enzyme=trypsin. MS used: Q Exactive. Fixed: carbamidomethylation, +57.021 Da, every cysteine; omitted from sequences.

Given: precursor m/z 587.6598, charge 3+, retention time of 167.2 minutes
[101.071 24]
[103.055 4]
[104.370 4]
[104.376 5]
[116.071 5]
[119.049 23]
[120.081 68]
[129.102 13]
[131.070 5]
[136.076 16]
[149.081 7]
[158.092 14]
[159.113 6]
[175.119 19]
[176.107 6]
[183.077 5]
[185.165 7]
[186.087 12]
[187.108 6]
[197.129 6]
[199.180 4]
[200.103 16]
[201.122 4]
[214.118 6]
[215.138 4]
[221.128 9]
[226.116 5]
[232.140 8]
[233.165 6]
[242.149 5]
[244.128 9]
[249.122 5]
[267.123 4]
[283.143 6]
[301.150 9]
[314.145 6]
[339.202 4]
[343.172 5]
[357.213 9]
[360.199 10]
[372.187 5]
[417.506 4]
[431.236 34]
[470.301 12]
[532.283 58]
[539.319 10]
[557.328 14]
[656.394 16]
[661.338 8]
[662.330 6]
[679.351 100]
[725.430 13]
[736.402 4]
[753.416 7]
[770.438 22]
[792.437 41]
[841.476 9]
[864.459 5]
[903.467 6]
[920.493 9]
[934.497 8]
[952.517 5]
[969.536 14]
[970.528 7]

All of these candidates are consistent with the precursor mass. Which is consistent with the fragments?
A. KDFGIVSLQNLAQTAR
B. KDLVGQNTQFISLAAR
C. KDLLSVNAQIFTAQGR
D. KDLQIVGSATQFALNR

Answer: C

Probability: 99%
Interpreted peaks:
101.071 imm Q
120.081 imm F
158.092 y1-NH3
159.113 internal-SV-CO
175.119 y1
186.087 internal-NA
187.108 internal-SV
200.103 internal-AQ
201.122 internal-LS
214.118 internal-VN
221.128 internal-FT-CO
226.116 b2-H2O
232.140 y2
242.149 internal-QI
244.128 b2
249.122 internal-FT
301.150 internal-SVN
314.145 internal-NAQ
339.202 b3-H2O
343.172 y3-NH3
357.213 b3
360.199 y3
372.187 internal-SVNA
431.236 y4
470.301 b4
532.283 y5
539.319 b5-H2O
557.328 b5
656.394 b6
661.338 y6-H2O
662.330 y6-NH3
679.351 y6
753.416 b7-NH3
770.438 b7
792.437 y7
841.476 b8
903.467 y8-NH3
920.493 y8
952.517 b9-NH3
969.536 b9